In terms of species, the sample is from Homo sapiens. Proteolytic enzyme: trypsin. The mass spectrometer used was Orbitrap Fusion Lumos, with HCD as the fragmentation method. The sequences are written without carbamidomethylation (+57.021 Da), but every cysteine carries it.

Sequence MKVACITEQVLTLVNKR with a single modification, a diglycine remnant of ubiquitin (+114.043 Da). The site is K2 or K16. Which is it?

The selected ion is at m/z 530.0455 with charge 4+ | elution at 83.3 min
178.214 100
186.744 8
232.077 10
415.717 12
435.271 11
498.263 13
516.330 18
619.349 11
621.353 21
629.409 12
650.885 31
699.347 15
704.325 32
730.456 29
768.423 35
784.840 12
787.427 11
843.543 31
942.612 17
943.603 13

The observation of y11^2 at 650.885, b5 at 704.325 and y7 at 843.543 is consistent with K2 and inconsistent with K16. Position of the modification: K2. Written out: MK(gg)VACITEQVLTLVNKR.

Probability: 0.99
Labelled peaks: 232.077: internal AC, 516.330: y4, 629.409: y5, 650.885: y11^2, 704.325: b5, 730.456: y6, 843.543: y7, 942.612: y8